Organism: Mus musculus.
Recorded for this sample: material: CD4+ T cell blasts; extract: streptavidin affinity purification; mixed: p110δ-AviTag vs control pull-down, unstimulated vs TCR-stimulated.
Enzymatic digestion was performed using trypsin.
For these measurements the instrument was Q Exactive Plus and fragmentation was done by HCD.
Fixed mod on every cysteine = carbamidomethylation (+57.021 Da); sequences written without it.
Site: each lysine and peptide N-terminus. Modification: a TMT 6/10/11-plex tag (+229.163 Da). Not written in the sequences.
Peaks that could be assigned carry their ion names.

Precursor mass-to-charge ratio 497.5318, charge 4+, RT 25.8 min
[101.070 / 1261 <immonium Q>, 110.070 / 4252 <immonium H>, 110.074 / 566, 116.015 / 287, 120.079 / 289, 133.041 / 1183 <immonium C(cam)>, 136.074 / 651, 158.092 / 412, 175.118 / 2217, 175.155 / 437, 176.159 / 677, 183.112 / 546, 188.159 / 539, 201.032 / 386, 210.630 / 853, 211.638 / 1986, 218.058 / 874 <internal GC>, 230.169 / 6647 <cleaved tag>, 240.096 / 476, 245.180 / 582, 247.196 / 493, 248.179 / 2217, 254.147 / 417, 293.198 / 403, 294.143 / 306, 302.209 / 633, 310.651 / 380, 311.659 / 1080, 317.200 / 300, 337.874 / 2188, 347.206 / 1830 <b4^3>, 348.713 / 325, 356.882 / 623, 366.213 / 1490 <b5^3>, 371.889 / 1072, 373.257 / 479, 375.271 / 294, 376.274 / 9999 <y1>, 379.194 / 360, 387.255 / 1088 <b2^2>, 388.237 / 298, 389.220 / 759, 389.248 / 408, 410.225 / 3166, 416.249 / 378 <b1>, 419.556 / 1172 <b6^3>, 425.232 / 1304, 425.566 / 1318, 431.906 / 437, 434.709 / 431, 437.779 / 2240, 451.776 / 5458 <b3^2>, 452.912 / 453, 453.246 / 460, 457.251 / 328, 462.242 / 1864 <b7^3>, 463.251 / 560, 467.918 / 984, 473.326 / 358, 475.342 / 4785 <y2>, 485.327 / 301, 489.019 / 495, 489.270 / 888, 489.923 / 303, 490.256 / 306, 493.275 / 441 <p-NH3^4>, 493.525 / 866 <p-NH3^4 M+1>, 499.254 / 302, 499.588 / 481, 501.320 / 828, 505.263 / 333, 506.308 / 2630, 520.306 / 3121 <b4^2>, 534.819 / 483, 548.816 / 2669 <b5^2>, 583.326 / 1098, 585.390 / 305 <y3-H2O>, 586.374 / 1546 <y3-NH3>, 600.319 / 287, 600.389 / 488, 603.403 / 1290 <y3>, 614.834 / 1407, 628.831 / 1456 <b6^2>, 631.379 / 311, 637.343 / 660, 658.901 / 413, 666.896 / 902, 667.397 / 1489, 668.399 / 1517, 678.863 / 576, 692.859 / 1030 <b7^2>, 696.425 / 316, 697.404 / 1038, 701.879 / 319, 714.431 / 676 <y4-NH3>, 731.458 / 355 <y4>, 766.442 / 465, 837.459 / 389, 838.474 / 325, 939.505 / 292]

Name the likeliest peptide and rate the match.
1. WKEHGCQQVK [0.99]

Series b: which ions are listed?
b1, b2, b3, b4, b5, b6 and b7.